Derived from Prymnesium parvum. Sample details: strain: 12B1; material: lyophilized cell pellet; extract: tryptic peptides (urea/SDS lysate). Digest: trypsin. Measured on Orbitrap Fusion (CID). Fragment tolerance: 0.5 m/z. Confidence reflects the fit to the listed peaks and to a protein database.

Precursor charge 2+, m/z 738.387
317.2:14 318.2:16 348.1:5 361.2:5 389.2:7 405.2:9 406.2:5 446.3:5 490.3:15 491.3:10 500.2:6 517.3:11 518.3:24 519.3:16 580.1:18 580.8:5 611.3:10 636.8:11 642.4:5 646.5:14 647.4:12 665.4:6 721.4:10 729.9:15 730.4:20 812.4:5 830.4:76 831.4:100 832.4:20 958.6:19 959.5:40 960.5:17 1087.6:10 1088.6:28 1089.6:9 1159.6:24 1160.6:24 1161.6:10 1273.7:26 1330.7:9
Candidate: FGIAEKPSEAELGK (99%)
Monoisotopic mass: 1474.7668 Da
Intensity explained: 48%
Backbone bonds with an ion: 7 of 13
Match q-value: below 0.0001
Species: Prymnesium parvum
Neutral mass: 1474.759 Da
What each peak is: y3 317.2, b3 318.2, a4 361.2, b4 389.2, y4 446.3, a5 490.3, y5 517.3, b5 518.3, b12(2+) or y12(2+) 636.8, y6 or b6 646.5, p-NH3(2+) 730.4, y8 830.4, y9 958.6, b9 959.5, b9 13C 960.5, y10 1087.6, b11 1159.6